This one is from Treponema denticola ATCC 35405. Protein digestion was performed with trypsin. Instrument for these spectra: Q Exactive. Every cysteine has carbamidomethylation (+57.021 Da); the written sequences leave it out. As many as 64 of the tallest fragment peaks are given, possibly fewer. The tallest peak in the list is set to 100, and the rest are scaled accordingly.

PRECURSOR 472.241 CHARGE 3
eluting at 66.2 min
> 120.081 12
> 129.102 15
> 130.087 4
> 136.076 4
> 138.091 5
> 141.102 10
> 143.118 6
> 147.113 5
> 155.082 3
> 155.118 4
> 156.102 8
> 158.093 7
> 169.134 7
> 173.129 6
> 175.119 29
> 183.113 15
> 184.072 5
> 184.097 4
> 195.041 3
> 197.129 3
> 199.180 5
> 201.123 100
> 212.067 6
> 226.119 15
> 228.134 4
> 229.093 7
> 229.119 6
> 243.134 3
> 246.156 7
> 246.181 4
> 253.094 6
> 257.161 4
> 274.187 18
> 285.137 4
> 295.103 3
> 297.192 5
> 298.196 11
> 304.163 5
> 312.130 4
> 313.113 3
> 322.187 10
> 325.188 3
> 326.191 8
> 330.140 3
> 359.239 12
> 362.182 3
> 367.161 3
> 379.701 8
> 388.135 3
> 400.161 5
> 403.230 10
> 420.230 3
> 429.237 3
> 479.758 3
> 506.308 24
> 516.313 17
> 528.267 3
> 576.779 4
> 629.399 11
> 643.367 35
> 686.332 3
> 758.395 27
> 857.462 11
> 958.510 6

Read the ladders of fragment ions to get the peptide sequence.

A neutral mass of 1413.701 Da follows from the precursor at m/z 472.241 with charge 3+.

Start at 19.018 (water plus a proton) and follow the y series from the C-terminus:
y1 175.119: +156.101 = R
y2 246.156: +71.037 = A
y3 359.239: +113.083 = L/I
y4 506.308: +147.069 = F
y5 643.367: +137.059 = H
y6 758.395: +115.028 = D
y7 857.462: +99.067 = V
y8 958.510: +101.048 = T
Remaining mass between the last y ion and MH+: 456.20 = a gap that this step does not resolve

What the steps support is [gap 456.20]TVDHFLAR; they leave the rest open. L stands for leucine or isoleucine, which have the same mass.

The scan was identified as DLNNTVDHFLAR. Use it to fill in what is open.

- DLNN: calculated 456.197, observed 456.20
The peptide's calculated mass is 1413.700 Da.

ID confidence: 0.99
Assigned peaks: {"175.119": "y1", "246.156": "y2", "359.239": "y3", "506.308": "y4", "643.367": "y5", "322.187": "y5++", "758.395": "y6", "379.701": "y6++", "857.462": "y7", "429.237": "y7++", "958.510": "y8", "479.758": "y8++", "229.119": "b2", "158.093": "y1-NH3", "420.230": "y7-H2O++", "528.267": "y9-NH3++", "201.123": "a2", "228.134": "LN internal", "229.093": "NN internal", "253.094": "DH internal", "312.130": "NNT-H2O internal", "330.140": "NNT internal", "400.161": "DHF internal", "120.081": "imm F"}